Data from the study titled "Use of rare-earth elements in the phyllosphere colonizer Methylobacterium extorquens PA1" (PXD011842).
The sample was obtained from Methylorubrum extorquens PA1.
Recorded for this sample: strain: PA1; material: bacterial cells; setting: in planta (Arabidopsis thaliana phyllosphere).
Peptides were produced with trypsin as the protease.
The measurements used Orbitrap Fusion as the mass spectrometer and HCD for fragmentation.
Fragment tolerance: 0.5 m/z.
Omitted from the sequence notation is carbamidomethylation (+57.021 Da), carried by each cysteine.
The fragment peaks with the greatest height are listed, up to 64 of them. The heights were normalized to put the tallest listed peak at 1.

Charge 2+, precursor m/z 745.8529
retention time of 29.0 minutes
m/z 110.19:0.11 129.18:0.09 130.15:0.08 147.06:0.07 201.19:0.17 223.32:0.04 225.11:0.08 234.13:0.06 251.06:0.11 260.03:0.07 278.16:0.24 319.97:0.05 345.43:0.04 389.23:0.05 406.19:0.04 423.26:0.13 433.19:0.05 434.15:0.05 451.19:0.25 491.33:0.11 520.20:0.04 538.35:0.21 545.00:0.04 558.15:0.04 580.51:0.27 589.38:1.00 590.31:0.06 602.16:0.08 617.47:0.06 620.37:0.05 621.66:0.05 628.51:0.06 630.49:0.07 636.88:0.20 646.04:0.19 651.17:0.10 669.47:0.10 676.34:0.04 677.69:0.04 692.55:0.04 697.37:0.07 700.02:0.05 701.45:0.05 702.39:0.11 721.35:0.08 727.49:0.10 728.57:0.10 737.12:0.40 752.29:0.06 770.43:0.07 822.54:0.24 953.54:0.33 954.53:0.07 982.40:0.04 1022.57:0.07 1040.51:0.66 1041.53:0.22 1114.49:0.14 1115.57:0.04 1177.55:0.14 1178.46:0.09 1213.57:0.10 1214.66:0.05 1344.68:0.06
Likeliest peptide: AEIHSMTTEGGVMK [high, 99%]
Elemental formula: C61H103N17O22S2
Calculated mass: 1489.6905 Da
Share of listed intensity explained: 77%
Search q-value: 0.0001
From protein: DUF1775 domain-containing protein (KEC54_08050, A0AAX3WMQ2)
Organism: Methylorubrum extorquens
Neutral mass: 1489.691 Da
Peaks accounted for: 147.06 y_1 +K | 278.16 y_2 +M | 491.33 y_5 +GGV | 620.37 y_6 +E | 721.35 y_7 +T | 822.54 y_8 +T | 953.54 y_9 +M | 1040.51 y_10 +S | 1177.55 y_11 +H | 589.38 y_11(2+) | 646.04 y_12(2+) +I | 201.19 b_2 +AE | 451.19 b_4 +IH | 538.35 b_5 +S | 669.47 b_6 +M | 770.43 b_7 +T | 1114.49 b_11 | 1213.57 b_12 +V | 1344.68 b_13 +M | 129.18 y_1-18 | 1022.57 y_10-18 | 580.51 y_11-18(2+) | 636.88 y_12-18(2+) | 433.19 b_4-18 | 520.20 b_5-18 | 752.29 b_7-18 | 982.40 b_9-18 | 423.26 a_4 | 737.12 precursor-18(2+) | 110.19 imm(H) | 954.53 y_9 M+1 | 1041.53 y_10 M+1 | 1115.57 b_11 M+1 | 1178.46 y_11 M+1 | 1214.66 b_12 M+1